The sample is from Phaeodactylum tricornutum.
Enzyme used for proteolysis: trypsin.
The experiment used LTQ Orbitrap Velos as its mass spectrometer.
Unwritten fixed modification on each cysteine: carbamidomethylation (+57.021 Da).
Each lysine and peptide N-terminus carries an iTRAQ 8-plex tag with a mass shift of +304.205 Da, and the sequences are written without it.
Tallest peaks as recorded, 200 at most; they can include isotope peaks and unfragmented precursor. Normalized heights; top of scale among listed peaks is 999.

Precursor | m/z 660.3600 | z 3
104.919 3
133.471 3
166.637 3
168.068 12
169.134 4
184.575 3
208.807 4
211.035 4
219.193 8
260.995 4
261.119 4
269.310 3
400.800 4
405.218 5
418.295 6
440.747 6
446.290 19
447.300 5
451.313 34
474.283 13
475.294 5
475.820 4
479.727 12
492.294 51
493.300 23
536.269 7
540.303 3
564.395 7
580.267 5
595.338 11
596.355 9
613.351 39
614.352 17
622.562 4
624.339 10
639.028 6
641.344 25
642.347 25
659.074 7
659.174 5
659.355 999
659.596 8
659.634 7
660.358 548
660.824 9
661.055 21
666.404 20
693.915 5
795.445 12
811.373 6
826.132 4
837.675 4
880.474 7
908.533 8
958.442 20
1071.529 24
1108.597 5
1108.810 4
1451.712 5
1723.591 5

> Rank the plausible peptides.
TM(+15.99)EEFLLESQK, very strong, 99%

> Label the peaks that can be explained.
451.313 [y1]; 660.358 [prec^3+]; 666.404 [y3]; 795.445 [y4]; 811.373 [b4]; 908.533 [y5]; 958.442 [b5]; 1071.529 [b6]